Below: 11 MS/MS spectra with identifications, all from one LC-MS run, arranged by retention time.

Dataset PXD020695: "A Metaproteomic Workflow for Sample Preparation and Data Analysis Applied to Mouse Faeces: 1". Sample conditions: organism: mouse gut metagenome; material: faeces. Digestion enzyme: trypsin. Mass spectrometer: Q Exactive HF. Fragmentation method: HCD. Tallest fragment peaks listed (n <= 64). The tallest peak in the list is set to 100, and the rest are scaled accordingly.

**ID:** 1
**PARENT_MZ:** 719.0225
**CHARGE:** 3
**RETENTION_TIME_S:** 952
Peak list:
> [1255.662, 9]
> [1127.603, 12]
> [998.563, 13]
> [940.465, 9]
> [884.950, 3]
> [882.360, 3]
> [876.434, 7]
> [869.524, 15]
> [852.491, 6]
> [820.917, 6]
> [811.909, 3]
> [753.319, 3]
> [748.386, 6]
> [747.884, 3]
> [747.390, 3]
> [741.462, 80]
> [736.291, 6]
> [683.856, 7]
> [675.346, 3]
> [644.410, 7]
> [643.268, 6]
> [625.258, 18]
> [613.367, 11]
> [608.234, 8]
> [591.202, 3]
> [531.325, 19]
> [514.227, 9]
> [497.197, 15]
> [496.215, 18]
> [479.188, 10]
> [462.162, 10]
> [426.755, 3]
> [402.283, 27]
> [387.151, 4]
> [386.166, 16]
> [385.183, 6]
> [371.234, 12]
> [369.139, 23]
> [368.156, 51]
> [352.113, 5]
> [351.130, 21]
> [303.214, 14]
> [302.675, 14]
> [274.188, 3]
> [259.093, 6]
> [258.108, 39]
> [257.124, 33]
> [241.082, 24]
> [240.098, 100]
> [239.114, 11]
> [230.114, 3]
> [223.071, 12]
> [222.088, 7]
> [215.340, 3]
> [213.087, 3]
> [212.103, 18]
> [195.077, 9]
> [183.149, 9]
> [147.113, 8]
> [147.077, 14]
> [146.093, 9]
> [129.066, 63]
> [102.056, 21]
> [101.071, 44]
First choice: EQQQEQQQEEQPLEVRK at M+1 - highly likely, 90%
Backbone bonds with an ion: 14 of 16
Peak labels: {"147.113": "y1", "303.214": "y2", "402.283": "y3", "531.325": "y4", "644.410": "y5", "741.462": "y6", "371.234": "y6^2", "869.524": "y7", "998.563": "y8", "1127.603": "y9", "1255.662": "y10", "820.917": "y13^2", "884.950": "y14^2", "258.108": "b2", "386.166": "b3", "514.227": "b4", "643.268": "b5", "852.491": "y7-17", "426.755": "y7-17^2", "683.856": "y11-17^2", "747.390": "y12-18^2", "747.884": "y12-17^2", "811.909": "y13-18^2", "876.434": "y14-17^2", "940.465": "y15-17^2", "240.098": "b2-18", "241.082": "b2-17", "368.156": "b3-18", "369.139": "b3-17", "496.215": "b4-18", "497.197": "b4-17", "625.258": "b5-18", "753.319": "b6-18", "882.360": "b7-17", "102.056": "a1", "230.114": "a2", "257.124": "QQ internal", "259.093": "EE internal", "385.183": "QQQ internal", "387.151": "QEE internal", "101.071": "immonium Q", "748.386": "y12-17^2 iso1"}

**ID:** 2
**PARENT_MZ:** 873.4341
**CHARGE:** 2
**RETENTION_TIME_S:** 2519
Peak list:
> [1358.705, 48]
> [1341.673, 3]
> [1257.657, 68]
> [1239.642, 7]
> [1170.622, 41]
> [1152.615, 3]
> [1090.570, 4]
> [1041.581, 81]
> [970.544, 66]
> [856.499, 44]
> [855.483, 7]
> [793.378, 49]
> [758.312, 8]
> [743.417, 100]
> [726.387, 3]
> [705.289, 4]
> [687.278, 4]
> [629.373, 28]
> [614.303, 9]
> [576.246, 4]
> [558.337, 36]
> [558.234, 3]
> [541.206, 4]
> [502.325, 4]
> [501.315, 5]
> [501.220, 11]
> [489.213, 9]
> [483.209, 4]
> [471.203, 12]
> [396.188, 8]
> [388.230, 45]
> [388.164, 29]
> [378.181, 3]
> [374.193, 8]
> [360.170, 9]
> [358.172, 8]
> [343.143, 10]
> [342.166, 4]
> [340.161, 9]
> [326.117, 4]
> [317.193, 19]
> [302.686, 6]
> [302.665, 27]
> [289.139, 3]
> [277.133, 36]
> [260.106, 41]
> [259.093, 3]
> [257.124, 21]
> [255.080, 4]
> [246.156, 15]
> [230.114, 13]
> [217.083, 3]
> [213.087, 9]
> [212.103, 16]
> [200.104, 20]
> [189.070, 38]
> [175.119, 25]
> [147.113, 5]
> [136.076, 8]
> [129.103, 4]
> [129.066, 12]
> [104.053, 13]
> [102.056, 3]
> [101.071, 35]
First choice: MGAQTSEANINAGIAAAR - almost certain, 99%
Backbone bonds with an ion: 16 of 17
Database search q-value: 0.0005
Peak labels: {"175.119": "y1", "246.156": "y2", "317.193": "y3", "388.230": "y4", "501.315": "y5", "558.337": "y6", "629.373": "y7", "743.417": "y8", "856.499": "y9", "970.544": "y10", "1041.581": "y11", "1170.622": "y12", "1257.657": "y13", "1358.705": "y14", "189.070": "b2", "260.106": "b3", "388.164": "b4", "489.213": "b5", "576.246": "b6", "705.289": "b7", "726.387": "y8-17", "1152.615": "y12-18", "1239.642": "y13-18", "1341.673": "y14-17", "471.203": "b5-18", "558.234": "b6-18", "687.278": "b7-18", "758.312": "b8-18", "360.170": "a4", "129.066": "GA internal", "200.104": "AQ internal", "212.103": "QT-18 internal", "217.083": "SE internal", "230.114": "QT internal", "257.124": "GAQ internal", "358.172": "GAQT internal", "101.071": "immonium Q", "102.056": "immonium E", "104.053": "immonium M"}

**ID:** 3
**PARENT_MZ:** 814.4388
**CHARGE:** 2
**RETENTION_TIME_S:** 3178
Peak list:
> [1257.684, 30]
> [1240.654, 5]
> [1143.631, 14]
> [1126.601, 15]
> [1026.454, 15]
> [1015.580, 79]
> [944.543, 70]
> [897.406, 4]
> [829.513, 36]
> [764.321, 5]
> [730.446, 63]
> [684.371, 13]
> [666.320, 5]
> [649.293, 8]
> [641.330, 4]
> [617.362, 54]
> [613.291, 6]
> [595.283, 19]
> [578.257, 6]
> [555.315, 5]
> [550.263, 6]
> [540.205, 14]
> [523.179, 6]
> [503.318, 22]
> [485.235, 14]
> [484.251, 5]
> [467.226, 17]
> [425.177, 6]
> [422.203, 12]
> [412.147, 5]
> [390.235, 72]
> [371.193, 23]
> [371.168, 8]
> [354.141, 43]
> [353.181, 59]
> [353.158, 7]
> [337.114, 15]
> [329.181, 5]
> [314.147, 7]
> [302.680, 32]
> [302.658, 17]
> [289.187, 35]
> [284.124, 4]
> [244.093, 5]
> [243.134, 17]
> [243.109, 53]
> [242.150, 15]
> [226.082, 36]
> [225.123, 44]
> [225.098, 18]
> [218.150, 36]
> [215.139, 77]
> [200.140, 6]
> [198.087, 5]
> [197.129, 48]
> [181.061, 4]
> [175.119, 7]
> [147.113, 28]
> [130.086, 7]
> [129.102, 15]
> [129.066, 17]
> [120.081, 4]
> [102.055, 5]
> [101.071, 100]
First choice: EIQNQADVINITAAK - almost certain, 99%
Backbone bonds with an ion: 13 of 14
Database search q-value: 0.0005
Peak labels: {"147.113": "y1", "218.150": "y2", "289.187": "y3", "390.235": "y4", "503.318": "y5", "617.362": "y6", "730.446": "y7", "829.513": "y8", "944.543": "y9", "1015.580": "y10", "1143.631": "y11", "1257.684": "y12", "243.134": "b2", "371.193": "b3", "485.235": "b4", "613.291": "b5", "129.102": "y1-18", "130.086": "y1-17", "200.140": "y2-18", "1126.601": "y11-17", "1240.654": "y12-17", "684.371": "y13-18^2", "225.123": "b2-18", "353.181": "b3-18", "467.226": "b4-18", "595.283": "b5-18", "666.320": "b6-18", "102.055": "a1", "215.139": "a2", "242.150": "IQ internal", "243.109": "QN internal", "314.147": "NQA internal", "329.181": "NIT internal", "371.168": "QNQ internal", "484.251": "IQNQ internal", "101.071": "immonium Q"}

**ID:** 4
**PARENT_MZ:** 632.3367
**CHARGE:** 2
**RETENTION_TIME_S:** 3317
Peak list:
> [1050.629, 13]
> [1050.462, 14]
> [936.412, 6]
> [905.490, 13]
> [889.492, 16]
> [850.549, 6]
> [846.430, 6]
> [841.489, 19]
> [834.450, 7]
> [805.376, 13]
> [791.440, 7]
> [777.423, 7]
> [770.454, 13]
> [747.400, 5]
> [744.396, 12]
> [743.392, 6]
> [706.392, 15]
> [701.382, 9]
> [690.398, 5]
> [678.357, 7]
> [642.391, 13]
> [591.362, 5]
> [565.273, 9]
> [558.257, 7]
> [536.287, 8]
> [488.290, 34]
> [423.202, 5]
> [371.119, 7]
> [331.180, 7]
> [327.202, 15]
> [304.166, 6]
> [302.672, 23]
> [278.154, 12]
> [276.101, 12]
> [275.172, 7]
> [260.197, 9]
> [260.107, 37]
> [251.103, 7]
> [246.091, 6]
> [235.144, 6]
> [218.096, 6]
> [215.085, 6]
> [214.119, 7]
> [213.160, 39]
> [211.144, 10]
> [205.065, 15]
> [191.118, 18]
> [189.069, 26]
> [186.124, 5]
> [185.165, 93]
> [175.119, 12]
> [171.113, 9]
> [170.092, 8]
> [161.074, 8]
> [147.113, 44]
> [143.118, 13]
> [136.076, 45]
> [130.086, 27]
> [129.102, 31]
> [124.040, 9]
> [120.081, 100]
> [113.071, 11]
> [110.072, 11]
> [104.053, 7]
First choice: GMAVAQGILTM[Oxidation]R - highly likely, 90%
Backbone bonds with an ion: 8 of 11
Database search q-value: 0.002
Peak labels: {"175.119": "y1", "423.202": "y3", "536.287": "y4", "706.392": "y6", "834.450": "y7", "905.490": "y8", "189.069": "b2", "260.107": "b3", "642.391": "y6-64", "770.454": "y7-64", "841.489": "y8-64", "161.074": "a2", "104.053": "immonium M"}

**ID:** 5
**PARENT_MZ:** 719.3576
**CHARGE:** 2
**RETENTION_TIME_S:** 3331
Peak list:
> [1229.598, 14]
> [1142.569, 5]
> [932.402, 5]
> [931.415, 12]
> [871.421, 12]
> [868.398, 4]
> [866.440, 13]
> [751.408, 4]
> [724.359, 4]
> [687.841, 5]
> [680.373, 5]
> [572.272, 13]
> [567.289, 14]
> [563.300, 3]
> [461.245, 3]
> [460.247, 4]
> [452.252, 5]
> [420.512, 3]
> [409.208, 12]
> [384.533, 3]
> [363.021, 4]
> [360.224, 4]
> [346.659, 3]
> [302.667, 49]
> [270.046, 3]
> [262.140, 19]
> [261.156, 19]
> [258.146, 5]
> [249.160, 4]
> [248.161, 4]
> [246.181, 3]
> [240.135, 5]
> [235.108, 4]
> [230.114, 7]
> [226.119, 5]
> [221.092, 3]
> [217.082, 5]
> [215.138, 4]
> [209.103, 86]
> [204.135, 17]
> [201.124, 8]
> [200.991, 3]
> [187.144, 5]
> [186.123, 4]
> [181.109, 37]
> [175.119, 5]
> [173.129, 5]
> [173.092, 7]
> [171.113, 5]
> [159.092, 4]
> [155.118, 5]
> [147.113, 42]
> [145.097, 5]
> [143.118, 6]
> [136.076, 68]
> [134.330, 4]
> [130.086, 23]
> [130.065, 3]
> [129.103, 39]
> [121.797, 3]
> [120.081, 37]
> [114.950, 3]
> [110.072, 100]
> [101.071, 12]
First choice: HASTAVIADYFDK - almost certain, 99%
Backbone bonds with an ion: 9 of 12
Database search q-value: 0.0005
Peak labels: {"147.113": "y1", "262.140": "y2", "409.208": "y3", "572.272": "y4", "871.421": "y7", "1142.569": "y10", "1229.598": "y11", "209.103": "b2", "567.289": "b6", "680.373": "b7", "751.408": "b8", "866.440": "b9", "129.103": "y1-18", "130.086": "y1-17", "181.109": "a2", "143.118": "AV-28 internal", "145.097": "TA-28 internal", "171.113": "AV internal", "173.092": "TA internal", "110.072": "immonium H", "120.081": "immonium F", "136.076": "immonium Y"}

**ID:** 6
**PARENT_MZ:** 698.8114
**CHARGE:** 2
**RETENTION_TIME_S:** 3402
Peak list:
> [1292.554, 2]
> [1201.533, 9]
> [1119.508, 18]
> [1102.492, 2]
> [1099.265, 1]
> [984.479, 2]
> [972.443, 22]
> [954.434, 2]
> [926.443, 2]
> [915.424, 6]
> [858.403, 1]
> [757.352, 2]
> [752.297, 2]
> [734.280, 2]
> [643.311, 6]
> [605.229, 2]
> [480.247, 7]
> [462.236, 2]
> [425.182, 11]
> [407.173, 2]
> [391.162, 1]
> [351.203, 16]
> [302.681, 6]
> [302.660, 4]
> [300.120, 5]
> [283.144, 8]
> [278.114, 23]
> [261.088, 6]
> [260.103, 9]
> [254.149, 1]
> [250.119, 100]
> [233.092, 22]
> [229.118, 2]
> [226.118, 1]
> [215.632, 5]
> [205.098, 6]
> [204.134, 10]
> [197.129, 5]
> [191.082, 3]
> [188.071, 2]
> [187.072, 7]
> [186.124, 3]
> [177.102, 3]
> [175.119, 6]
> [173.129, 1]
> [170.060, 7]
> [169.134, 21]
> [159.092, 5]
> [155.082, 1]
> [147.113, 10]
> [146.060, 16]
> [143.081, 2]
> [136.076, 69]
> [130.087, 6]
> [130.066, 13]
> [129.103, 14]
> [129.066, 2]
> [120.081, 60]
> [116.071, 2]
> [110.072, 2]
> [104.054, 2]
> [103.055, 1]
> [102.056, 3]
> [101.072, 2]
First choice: NYFGGTNYEFGK - almost certain, 99%
Backbone bonds with an ion: 10 of 11
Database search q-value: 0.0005
Peak labels: {"147.113": "y1", "204.134": "y2", "351.203": "y3", "480.247": "y4", "643.311": "y5", "757.352": "y6", "858.403": "y7", "915.424": "y8", "972.443": "y9", "1119.508": "y10", "278.114": "b2", "425.182": "b3", "129.103": "y1-18", "130.087": "y1-17", "186.124": "y2-18", "462.236": "y4-18", "954.434": "y9-18", "1102.492": "y10-17", "260.103": "b2-18", "261.088": "b2-17", "407.173": "b3-18", "250.119": "a2", "177.102": "FG-28 internal", "205.098": "FG internal", "102.056": "immonium E", "120.081": "immonium F", "136.076": "immonium Y"}

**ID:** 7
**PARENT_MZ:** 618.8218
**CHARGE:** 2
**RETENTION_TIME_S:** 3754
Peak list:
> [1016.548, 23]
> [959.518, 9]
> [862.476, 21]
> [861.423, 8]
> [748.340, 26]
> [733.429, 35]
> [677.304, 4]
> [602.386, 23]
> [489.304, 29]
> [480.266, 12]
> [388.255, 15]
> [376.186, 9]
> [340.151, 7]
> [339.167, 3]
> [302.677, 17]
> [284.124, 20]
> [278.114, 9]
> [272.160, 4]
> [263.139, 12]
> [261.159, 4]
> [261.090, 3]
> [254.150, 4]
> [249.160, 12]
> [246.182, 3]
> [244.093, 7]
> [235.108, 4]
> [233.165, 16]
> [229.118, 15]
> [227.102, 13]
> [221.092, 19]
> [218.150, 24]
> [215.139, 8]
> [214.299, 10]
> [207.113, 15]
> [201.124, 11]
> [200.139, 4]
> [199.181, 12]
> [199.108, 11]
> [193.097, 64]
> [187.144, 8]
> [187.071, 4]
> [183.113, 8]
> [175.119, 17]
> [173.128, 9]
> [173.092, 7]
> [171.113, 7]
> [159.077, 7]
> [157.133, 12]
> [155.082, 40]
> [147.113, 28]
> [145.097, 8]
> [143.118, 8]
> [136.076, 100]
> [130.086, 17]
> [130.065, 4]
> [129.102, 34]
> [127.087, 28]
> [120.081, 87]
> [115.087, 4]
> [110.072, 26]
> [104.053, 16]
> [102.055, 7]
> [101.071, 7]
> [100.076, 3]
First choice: GYGPEMITGIAK - almost certain, 99%
Backbone bonds with an ion: 9 of 11
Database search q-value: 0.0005
Peak labels: {"147.113": "y1", "218.150": "y2", "388.255": "y4", "489.304": "y5", "602.386": "y6", "733.429": "y7", "862.476": "y8", "959.518": "y9", "480.266": "y9^2", "1016.548": "y10", "221.092": "b2", "278.114": "b3", "748.340": "b7", "129.102": "y1-18", "130.086": "y1-17", "200.139": "y2-18", "201.124": "y2-17", "193.097": "a2", "127.087": "GP-28 internal", "143.118": "GI-28 internal", "155.082": "GP internal", "159.077": "TG internal", "171.113": "GI internal", "187.144": "IT-28 internal", "199.108": "PE-28 internal", "215.139": "IT internal", "227.102": "PE internal", "254.150": "ITG-18 internal", "261.090": "EM internal", "272.160": "ITG internal", "284.124": "GPE internal", "102.055": "immonium E", "104.053": "immonium M", "136.076": "immonium Y"}

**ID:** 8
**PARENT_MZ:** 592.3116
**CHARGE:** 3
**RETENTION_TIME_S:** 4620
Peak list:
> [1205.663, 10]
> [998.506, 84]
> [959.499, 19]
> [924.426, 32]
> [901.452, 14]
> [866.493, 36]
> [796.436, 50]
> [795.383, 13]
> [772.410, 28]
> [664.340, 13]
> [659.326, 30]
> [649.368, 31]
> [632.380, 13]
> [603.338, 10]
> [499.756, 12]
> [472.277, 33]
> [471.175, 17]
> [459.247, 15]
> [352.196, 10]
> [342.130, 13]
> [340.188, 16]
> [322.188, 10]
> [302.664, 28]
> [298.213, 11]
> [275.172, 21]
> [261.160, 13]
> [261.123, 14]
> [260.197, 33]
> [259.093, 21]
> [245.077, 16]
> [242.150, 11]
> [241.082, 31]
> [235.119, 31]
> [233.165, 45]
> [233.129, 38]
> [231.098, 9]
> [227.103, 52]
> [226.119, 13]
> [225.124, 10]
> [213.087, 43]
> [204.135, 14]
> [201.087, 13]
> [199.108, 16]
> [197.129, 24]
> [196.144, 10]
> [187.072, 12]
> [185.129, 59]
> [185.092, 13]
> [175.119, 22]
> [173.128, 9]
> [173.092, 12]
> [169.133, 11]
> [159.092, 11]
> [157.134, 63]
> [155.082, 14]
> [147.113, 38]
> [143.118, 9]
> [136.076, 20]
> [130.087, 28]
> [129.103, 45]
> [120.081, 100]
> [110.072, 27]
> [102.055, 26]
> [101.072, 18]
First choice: VPDEEPELPHALLGMK - highly likely, 90%
Backbone bonds with an ion: 5 of 15
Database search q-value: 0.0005
Peak labels: {"147.113": "y1", "632.380": "y6", "866.493": "y8", "1205.663": "y11", "603.338": "y11^2", "197.129": "b2", "129.103": "y1-18", "130.087": "y1-17", "169.133": "a2", "102.055": "immonium E", "110.072": "immonium H"}

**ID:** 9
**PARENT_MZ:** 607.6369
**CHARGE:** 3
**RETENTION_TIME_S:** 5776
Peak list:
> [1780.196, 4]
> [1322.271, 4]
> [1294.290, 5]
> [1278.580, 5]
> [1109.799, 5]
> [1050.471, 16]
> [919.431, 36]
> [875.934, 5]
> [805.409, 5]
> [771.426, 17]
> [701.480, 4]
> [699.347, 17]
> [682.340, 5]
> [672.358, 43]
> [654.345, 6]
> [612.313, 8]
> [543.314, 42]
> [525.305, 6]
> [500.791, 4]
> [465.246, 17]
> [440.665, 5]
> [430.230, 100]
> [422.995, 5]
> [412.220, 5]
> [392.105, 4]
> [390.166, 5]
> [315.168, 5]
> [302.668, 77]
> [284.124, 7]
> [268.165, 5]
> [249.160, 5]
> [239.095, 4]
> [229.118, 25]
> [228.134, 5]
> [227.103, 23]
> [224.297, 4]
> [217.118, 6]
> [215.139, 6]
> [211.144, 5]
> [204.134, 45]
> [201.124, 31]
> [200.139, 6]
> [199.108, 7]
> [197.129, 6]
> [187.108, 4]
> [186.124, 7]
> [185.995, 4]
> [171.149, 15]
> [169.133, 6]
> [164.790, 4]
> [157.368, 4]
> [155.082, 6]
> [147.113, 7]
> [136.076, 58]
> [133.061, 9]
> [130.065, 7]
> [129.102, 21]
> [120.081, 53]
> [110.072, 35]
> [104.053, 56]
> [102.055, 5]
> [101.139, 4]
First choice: DLVHFSYGMVELPEGK - almost certain, 99%
Backbone bonds with an ion: 11 of 15
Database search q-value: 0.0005
Peak labels: {"147.113": "y1", "204.134": "y2", "430.230": "y4", "543.314": "y5", "672.358": "y6", "771.426": "y7", "229.118": "b2", "465.246": "b4", "612.313": "b5", "699.347": "b6", "919.431": "b8", "1050.471": "b9", "1278.580": "b11", "129.102": "y1-18", "186.124": "y2-18", "187.108": "y2-17", "315.168": "y3-18", "412.220": "y4-18", "525.305": "y5-18", "654.345": "y6-18", "201.124": "a2", "199.108": "PE-28 internal", "211.144": "LP internal", "227.103": "PE internal", "284.124": "PEG internal", "102.055": "immonium E", "104.053": "immonium M", "110.072": "immonium H", "120.081": "immonium F", "136.076": "immonium Y"}

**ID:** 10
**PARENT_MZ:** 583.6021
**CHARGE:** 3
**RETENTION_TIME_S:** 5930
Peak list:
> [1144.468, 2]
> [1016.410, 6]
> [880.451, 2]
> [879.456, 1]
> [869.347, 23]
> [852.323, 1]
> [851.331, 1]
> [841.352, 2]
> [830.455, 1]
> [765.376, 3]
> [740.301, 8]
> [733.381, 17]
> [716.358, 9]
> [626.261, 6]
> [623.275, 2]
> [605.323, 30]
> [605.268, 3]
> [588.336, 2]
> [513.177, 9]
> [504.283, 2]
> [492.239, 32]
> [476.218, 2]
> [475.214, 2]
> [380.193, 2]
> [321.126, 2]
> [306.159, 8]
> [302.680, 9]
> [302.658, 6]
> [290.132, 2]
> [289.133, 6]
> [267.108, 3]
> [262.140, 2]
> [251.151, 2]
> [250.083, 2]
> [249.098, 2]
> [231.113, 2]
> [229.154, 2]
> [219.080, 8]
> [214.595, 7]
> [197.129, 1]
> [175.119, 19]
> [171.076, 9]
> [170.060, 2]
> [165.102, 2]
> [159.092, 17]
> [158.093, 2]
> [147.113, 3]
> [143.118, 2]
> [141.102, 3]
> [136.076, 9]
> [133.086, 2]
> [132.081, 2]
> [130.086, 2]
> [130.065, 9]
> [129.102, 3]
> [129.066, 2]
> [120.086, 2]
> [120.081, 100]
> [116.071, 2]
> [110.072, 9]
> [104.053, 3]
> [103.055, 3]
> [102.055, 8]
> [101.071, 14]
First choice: DMEHLNEFQIWMR - almost certain, 99%
Backbone bonds with an ion: 9 of 12
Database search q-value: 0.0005
Peak labels: {"175.119": "y1", "306.159": "y2", "492.239": "y3", "605.323": "y4", "733.381": "y5", "880.451": "y6", "513.177": "b4", "626.261": "b5", "740.301": "b6", "869.347": "b7", "1016.410": "b8", "1144.468": "b9", "158.093": "y1-17", "289.133": "y2-17", "475.214": "y3-17", "716.358": "y5-17", "851.331": "b7-18", "852.323": "b7-17", "219.080": "a2", "841.352": "a7", "249.098": "EH-18 internal", "251.151": "HL internal", "267.108": "EH internal", "380.193": "EHL internal", "101.071": "immonium Q", "102.055": "immonium E", "104.053": "immonium M", "110.072": "immonium H", "120.081": "immonium F", "159.092": "immonium W"}

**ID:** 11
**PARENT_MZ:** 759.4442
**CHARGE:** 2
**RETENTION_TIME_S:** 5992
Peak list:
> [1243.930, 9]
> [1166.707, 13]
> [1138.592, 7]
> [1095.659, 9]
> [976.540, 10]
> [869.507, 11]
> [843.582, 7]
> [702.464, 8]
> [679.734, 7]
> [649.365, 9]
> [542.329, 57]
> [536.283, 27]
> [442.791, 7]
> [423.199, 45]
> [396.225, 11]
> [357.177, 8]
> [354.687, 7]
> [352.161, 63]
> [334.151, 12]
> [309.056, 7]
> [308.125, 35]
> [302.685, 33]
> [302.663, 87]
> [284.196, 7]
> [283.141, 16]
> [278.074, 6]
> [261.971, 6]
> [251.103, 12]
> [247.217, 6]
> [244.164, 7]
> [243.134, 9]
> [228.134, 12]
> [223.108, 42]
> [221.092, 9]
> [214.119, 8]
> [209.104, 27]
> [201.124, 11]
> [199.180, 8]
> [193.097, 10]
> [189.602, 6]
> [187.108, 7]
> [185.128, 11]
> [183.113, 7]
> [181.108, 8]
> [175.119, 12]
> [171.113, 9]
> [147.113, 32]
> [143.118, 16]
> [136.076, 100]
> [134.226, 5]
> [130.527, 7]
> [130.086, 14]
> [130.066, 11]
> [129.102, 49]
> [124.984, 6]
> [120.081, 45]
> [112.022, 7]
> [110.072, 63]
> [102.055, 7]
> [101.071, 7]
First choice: DVHALLDVLPANIK - highly likely, 90%
Backbone bonds with an ion: 6 of 13
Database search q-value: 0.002
Peak labels: {"147.113": "y1", "542.329": "y5", "869.507": "y8", "1166.707": "y11", "352.161": "b3", "423.199": "b4", "536.283": "b5", "649.365": "b6", "976.540": "b9", "129.102": "y1-18", "130.086": "y1-17", "334.151": "b3-18", "187.108": "a2", "283.141": "PAN internal", "396.225": "LPAN internal", "110.072": "immonium H"}